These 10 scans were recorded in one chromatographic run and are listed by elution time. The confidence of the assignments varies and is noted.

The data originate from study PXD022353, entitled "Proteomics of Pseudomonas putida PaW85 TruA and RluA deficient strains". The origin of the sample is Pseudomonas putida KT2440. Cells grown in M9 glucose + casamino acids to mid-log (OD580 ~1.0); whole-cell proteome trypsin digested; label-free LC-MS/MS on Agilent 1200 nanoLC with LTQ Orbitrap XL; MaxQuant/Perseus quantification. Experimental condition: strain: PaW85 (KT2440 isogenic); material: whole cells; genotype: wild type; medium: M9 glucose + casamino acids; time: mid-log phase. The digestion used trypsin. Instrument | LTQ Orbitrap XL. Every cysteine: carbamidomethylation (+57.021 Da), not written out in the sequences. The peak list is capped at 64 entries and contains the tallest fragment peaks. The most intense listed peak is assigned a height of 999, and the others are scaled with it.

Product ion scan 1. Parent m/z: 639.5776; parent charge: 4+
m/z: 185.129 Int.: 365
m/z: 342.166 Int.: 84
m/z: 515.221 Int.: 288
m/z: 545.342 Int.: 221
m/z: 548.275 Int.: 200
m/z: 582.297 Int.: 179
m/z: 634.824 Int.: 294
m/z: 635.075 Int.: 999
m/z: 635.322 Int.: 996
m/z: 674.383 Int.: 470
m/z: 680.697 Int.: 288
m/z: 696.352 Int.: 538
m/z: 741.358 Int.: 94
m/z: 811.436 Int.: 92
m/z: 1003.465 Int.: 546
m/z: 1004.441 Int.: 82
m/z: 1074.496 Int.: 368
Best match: GRDGETRFYPLVHNTHESGILR with an M+1 precursor
Probability correct: 90%
Modifications: none
Elemental formula: C111H172N36O34
From protein: N5-carboxyaminoimidazole ribonucleotide synthase (purK, Q88C48)
Position in protein: 189-210
Fragment assignments: 635.075 precursor-NH3^4 | 635.322 precursor-NH3^4 M+1 | 696.352 b12^2 | 674.383 y6 | 634.824 precursor-H2O^4 | 515.221 b5 | 680.697 y17^3 | 545.342 y5 | 548.275 b14^3 | 582.297 y10^2 | 811.436 y7

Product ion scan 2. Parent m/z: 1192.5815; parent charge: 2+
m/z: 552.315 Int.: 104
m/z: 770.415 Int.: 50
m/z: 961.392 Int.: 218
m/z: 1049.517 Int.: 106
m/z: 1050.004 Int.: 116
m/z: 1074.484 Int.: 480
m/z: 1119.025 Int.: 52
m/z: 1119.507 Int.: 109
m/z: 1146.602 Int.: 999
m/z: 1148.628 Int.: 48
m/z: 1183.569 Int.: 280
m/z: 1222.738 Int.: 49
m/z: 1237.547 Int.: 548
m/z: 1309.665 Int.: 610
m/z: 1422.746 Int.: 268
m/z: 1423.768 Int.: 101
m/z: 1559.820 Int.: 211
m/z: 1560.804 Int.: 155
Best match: VWTNCYHLYPAHAAFGGYKK with an M+1 precursor
Probability correct: 90%
Modifications: only the fixed ones
Elemental formula: C113H155N29O27S
Fragment assignments: 1146.602 y11 | 1309.665 y12 | 1237.547 b9 | 1074.484 b8 | 1183.569 precursor-NH3^2 | 1422.746 y13 | 961.392 b7 | 1559.820 y14 | 1049.517 y18^2 | 552.315 y5 | 1119.025 b19^2 | 770.415 y7

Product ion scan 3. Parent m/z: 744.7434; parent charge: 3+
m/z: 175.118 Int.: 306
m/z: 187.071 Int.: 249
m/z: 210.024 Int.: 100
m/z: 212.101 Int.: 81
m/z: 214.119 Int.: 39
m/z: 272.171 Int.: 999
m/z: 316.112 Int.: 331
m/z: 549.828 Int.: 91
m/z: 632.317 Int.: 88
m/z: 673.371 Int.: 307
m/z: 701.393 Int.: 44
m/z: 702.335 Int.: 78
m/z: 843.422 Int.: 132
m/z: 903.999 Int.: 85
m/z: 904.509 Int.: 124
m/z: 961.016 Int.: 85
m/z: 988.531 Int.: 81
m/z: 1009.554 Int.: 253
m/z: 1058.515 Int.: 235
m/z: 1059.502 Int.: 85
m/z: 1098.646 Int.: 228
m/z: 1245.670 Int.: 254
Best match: VNPNGSGISLGHPVGATGAIIATK with an M+1 precursor
Probability correct: 60%
Fragment assignments: 673.371 y22^3 | 1009.554 y22^2 | 1098.646 y12 | 549.828 y12^2 | 961.016 y21^2 | 903.999 y20^2 | 214.119 b2

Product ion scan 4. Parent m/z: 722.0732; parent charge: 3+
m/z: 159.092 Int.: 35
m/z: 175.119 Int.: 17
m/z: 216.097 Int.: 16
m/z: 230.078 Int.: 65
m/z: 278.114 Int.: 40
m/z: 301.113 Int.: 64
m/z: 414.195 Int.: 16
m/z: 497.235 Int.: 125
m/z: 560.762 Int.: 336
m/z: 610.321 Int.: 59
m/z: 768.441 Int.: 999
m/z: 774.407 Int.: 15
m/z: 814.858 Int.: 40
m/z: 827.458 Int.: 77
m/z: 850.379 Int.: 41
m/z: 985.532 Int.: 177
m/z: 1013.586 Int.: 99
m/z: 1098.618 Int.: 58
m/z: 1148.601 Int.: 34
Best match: GGDALTIPPTGVAPATIQDIKK with an M+1 precursor
Probability correct: 60%
Fragment assignments: 768.441 y15^2 | 497.235 b6-H2O | 1013.586 y9 | 230.078 b3 | 301.113 b4 | 610.321 b7-H2O | 414.195 b5

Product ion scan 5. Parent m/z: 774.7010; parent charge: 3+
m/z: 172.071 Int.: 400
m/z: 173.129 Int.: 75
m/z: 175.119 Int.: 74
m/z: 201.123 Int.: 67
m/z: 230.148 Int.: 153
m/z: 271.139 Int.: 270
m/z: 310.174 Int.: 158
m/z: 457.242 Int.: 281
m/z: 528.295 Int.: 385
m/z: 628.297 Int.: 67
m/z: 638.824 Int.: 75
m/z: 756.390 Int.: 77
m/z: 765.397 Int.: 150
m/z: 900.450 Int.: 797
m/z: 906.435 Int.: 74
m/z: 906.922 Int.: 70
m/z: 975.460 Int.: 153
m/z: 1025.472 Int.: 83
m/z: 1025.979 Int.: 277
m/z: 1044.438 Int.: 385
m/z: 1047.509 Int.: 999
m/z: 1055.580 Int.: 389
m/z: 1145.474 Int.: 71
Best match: NGVTHGDFTDTKFGSALDFYK with an M+2 precursor
Probability correct: 99%
Modifications: none
Elemental formula: C105H150N26O34
From protein: Uncharacterized protein (PP_2292, Q88KJ8)
Position in protein: 184-204
Fragment assignments: 1047.509 y9 | 900.450 y8 | 172.071 b2 | 1044.438 b10 | 457.242 y3 | 1025.979 y18^2 M+1 | 271.139 b3 | 310.174 y2 | 230.148 TK internal | 1025.472 y18^2 | 756.390 y6 | 638.824 y11^2 | 173.129 VT-CO internal | 906.435 y16^2 | 1145.474 b11 | 201.123 VT internal | 628.297 b12-H2O^2

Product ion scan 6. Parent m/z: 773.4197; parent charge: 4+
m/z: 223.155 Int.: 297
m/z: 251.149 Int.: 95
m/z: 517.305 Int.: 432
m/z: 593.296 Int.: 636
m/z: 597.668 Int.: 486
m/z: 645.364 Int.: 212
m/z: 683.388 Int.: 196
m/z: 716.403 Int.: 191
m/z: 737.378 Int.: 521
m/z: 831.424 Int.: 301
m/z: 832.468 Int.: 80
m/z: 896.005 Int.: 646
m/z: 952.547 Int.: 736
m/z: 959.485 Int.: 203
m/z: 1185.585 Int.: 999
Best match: QRLELQLPHLHPSIQLPEQDAQGTLAR with an M+2 precursor
Probability correct: 90%
Modifications: none
Elemental formula: C135H222N42O41
From protein: Uncharacterized protein (PP_5426, A0A140FVX0)
Position in protein: 25-51
Fragment assignments: 1185.585 y11 | 952.547 b16^2 | 896.005 b15^2 | 593.296 y11^2 | 597.668 b15^3 | 517.305 y5 | 831.424 y8 | 223.155 HL-CO internal | 645.364 y6 | 959.485 y9 | 683.388 b11^2 | 716.403 y7 | 251.149 HL internal

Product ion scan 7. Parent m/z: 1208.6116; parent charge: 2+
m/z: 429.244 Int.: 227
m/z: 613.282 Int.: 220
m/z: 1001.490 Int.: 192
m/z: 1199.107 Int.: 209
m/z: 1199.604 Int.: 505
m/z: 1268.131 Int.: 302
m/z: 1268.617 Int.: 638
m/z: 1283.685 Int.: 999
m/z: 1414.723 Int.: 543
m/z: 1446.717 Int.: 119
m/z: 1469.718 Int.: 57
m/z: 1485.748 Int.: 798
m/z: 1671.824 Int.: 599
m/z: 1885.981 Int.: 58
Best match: EGTEITLWAMPVQRPYNPNAK with an M+1 precursor
Probability correct: 90%
Modifications: none
Elemental formula: C108H167N29O32S
From protein: Dipeptide ABC transporter-periplasmic binding protein (dppA-III, Q88PG5)
Position in protein: 376-396
Fragment assignments: 1283.685 y11 | 1485.748 y13 | 1671.824 y14 | 1414.723 y12 | 1199.604 precursor-NH3^2 | 429.244 y4 | 613.282 b6-H2O | 1199.107 precursor-H2O^2 | 1001.490 b9 | 1885.981 y16

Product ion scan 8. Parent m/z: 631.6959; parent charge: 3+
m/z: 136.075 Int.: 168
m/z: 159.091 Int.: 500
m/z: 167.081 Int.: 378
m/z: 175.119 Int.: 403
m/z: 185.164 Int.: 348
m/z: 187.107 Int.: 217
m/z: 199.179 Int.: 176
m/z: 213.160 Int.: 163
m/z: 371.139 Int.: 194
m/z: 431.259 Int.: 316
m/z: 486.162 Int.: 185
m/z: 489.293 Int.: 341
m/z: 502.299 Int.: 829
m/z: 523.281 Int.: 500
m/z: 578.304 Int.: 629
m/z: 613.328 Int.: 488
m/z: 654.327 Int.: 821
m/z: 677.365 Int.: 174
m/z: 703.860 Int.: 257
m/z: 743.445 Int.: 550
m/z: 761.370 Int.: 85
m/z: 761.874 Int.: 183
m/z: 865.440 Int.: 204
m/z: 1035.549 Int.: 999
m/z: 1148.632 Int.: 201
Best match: DVALHTLDLGLLQAGAGVK with an M+2 precursor
Probability correct: 90%
Modifications: none
Elemental formula: C84H143N23O26
From protein: Protein ClpV1 (clpV, Q88IA4)
Position in protein: 269-287
Fragment assignments: 1035.549 b10 | 502.299 y6 | 743.445 y8 | 613.328 y7-NH3 | 431.259 y5 | 187.107 a2 | 865.440 b8 | 1148.632 b11

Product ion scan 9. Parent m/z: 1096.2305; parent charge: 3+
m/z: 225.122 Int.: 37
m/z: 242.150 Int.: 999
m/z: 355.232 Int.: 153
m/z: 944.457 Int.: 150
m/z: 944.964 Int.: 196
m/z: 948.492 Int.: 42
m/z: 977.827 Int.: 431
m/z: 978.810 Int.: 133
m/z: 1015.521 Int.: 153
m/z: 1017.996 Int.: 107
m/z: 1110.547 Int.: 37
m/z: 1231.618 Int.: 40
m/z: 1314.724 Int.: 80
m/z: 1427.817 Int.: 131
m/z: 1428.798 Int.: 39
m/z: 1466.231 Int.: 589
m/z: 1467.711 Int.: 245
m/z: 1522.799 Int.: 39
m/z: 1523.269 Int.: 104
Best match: LQLPTGSQLEAIFPSHNDHEIGENVEIAVK with an M+1 precursor
Probability correct: 60%
Fragment assignments: 242.150 b2 | 1466.231 y27^2 | 944.964 y17^2 M+1 | 355.232 b3 | 944.457 y17^2 | 1017.996 y18^2 | 1522.799 y28^2 | 225.122 b2-NH3

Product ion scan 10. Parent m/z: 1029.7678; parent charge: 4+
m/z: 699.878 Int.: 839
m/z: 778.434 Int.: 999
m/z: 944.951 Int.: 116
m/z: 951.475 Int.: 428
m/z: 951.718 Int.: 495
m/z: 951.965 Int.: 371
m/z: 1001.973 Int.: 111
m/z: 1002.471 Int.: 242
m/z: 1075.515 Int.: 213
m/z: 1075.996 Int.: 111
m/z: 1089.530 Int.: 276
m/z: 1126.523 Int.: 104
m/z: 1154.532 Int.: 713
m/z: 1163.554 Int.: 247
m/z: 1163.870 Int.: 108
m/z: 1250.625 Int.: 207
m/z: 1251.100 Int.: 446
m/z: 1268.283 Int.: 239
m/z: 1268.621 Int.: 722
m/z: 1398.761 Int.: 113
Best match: SLIPHLFDGKLPDFNLGTFNGASCDPALADRLQGVCAK with an M+1 precursor
Probability correct: 50%
Also possible: SLIPHLFDGKLPDFNLGTFN(deam)GASCDPALADRLQGVCAK, probability 5%
Either deamidation, or the instrument picked a heavier isotope.
Fragment assignments (first sequence): 699.878 y13^2 | 1154.532 y22^2 | 1002.471 y19^2 M+1 | 1075.515 y20^2 | 944.951 y18^2 | 1398.761 y13 | 1001.973 y19^2